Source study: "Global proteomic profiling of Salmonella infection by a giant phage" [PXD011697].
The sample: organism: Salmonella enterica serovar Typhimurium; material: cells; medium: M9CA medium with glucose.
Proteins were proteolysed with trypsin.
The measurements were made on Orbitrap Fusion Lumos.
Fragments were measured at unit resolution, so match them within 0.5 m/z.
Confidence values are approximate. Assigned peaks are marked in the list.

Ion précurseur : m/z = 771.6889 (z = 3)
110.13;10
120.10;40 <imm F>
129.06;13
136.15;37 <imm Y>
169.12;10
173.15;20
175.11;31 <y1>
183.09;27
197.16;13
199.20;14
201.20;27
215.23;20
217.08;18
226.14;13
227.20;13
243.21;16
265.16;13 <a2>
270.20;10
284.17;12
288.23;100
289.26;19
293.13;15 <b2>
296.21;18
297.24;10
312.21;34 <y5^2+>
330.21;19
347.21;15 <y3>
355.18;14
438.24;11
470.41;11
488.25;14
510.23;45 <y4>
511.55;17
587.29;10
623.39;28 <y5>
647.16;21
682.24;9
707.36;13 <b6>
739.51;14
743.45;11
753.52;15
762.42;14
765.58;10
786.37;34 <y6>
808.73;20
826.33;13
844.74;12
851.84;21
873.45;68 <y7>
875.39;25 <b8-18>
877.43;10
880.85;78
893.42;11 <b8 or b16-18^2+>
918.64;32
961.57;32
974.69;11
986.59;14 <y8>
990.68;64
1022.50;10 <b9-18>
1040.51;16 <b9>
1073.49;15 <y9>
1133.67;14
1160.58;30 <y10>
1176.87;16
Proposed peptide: YEDDSPVSFISSLSYLYGDR (prob. 0.99)
Molecular formula: C104H149N23O37
Precursor error: -1.6 ppm
Share of listed intensity explained: 36%
Bonds covered: 12 of 19
Residues whose order the peaks leave open: Y1-E2, D3-P6, V7-F9, G18-D19